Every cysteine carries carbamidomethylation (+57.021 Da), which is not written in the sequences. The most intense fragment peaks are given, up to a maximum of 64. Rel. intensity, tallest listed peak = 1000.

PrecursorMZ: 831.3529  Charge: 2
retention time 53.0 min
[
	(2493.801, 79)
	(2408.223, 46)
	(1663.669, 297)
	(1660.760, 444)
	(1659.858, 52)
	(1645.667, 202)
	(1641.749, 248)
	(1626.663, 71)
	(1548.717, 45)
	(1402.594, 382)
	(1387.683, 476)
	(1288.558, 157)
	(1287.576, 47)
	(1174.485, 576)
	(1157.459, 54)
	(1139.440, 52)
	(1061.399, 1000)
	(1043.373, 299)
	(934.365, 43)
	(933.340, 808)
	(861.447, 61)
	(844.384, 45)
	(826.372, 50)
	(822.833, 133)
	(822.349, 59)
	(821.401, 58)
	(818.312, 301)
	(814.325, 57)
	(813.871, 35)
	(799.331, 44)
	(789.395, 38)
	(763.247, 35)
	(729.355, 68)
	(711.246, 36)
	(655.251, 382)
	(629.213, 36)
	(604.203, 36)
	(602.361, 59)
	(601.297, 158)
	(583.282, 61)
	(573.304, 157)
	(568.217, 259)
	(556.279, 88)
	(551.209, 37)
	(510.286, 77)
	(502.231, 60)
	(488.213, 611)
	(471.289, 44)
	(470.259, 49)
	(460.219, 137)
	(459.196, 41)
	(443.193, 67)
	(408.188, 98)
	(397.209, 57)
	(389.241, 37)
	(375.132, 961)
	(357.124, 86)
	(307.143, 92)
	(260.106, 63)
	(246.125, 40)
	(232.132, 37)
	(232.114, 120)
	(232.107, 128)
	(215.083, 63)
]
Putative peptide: CVDLLQDYSCTCK
Est. probability: 99%
Modified residues: only the fixed ones | Monoisotopic mass: 1660.6895 Da | Precursor mass error: +1.0 ppm | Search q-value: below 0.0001 | Order not fixed by the main ion series: C1-V2, C12-K13
Interpreted peaks: {"y2": 307.143, "y3": 408.188, "y4": 568.217, "y5": 655.251, "y6": 818.312, "y7": 933.340, "y8": 1061.399, "y9": 1174.485, "y10": 1287.576, "y11": 1402.594, "b2": 260.106, "b3": 375.132, "b4": 488.213, "b5": 601.297, "b6": 729.355, "b7": 844.384, "y8-H2O": 1043.373, "y9-NH3": 1157.459, "b3-H2O": 357.124, "b5-H2O": 583.282, "b7-H2O": 826.372, "a2": 232.114, "a4": 460.219, "a5": 573.304, "prec-H2O++": 822.349, "prec-NH3++": 822.833, "DLLQ internal": 470.259}

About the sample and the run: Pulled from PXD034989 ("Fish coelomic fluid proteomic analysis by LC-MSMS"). Digest: trypsin. Instrument = timsTOF Pro.